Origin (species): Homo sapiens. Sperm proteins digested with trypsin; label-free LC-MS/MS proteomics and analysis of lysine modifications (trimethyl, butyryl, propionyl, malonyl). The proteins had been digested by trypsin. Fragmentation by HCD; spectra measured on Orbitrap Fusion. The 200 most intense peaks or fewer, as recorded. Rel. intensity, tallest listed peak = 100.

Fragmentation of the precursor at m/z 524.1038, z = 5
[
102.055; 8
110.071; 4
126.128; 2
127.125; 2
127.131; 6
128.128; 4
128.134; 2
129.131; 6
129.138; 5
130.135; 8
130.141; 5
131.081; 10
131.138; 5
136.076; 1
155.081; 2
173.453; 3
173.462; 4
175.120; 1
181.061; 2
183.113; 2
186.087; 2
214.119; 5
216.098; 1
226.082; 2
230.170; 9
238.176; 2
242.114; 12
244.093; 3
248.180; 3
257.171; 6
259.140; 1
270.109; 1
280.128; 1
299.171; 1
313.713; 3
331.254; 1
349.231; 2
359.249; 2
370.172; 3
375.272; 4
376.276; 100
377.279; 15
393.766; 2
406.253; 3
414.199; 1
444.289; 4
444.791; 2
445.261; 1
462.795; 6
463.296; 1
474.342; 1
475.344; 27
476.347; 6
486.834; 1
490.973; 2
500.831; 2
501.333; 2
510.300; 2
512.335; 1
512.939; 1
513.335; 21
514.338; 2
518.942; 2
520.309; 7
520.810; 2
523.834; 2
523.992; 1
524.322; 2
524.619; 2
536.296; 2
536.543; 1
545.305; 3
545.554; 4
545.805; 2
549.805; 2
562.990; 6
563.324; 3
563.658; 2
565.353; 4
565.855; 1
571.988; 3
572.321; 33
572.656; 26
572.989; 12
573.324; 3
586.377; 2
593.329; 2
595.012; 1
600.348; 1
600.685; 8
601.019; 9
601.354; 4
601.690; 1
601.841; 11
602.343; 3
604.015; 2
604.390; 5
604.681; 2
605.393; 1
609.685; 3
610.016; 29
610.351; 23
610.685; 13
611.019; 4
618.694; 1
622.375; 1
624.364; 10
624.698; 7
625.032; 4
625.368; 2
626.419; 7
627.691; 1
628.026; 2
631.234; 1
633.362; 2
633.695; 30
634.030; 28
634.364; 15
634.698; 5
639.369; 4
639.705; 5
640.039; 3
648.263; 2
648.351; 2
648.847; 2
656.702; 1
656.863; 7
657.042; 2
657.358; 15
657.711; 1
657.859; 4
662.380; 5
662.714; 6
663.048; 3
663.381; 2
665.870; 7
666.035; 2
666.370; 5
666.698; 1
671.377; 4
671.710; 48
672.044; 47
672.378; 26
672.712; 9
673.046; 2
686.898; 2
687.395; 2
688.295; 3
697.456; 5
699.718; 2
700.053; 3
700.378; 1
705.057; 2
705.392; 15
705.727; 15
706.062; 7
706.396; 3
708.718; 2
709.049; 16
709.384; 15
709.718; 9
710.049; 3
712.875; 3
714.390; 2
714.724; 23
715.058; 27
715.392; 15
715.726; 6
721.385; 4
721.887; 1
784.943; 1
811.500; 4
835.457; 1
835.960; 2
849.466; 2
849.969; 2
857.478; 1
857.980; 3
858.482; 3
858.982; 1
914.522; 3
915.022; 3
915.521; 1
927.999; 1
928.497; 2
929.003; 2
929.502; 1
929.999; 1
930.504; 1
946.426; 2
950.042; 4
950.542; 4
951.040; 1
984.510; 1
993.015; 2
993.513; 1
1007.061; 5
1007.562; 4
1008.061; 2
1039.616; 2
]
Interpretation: [TMT6plex]-AK[TMT6plex]QTLENERGELANEVK[TMT6plex]
Reliability: 0.99
Modified residues: a TMT 6/10/11-plex tag on the N-terminus, a TMT 6/10/11-plex tag on K2 and a TMT 6/10/11-plex tag on K17
Formula: C104[13C]12H197N28[15N]3O36
Backbone bonds with an ion: 13 of 16
Observed mass: 2615.483 Da
Fragment ions: y1 = 376.276, y2 = 475.344, y2 2+ = 238.176, y3 = 604.390, b3 2+ = 393.766, b4 2+ = 444.289, b5 2+ = 500.831, b6 2+ = 565.353, b7 2+ = 622.375, b8 2+ = 686.898, b9 3+ = 510.300, b11 2+ = 857.980, b11 3+ = 572.321, b12 2+ = 914.522, b12 3+ = 610.016, b13 2+ = 950.042, b13 3+ = 633.695, b14 2+ = 1007.061, b14 3+ = 671.710, b15 3+ = 714.724, y1-NH3 = 359.249, y3-H2O = 586.377, y8-NH3 2+ = 536.296, b10-NH3 2+ = 784.943, b11-NH3 2+ = 849.466, int. AN = 186.087, int. EN-CO = 216.098, int. EN-H2O = 226.082, int. EN = 244.093, int. LAN = 299.171, int. ANEV = 414.199, Imm-E = 102.055, intact tag = 230.170, reporter ion = 126.128, reporter ion = 127.125, reporter ion = 127.131, reporter ion = 128.128, reporter ion = 128.134, reporter ion = 129.131, reporter ion = 129.138, reporter ion = 130.135, reporter ion = 130.141, reporter ion = 131.138, y1 M+1 = 377.279, b4 2+ M+1 = 444.791, y2 M+1 = 476.347, b5 2+ M+1 = 501.333, b6 2+ M+1 = 565.855, b11 3+ M+1 = 572.656, b11 3+ M+2 = 572.989, b11 3+ M+3 = 573.324, y3 M+1 = 605.393, b12 3+ M+1 = 610.351, b12 3+ M+2 = 610.685, b12 3+ M+3 = 611.019, b13 3+ M+1 = 634.030, b13 3+ M+2 = 634.364, b13 3+ M+3 = 634.698, b14 3+ M+1 = 672.044, b14 3+ M+2 = 672.378, b14 3+ M+3 = 672.712, b8 2+ M+1 = 687.395, b15 3+ M+1 = 715.058, b15 3+ M+2 = 715.392, b15 3+ M+3 = 715.726, b11-NH3 2+ M+1 = 849.969, b11 2+ M+1 = 858.482, b11 2+ M+2 = 858.982, b12 2+ M+1 = 915.022, b12 2+ M+2 = 915.521, b13 2+ M+1 = 950.542, b13 2+ M+2 = 951.040, b14 2+ M+1 = 1007.562, b14 2+ M+2 = 1008.061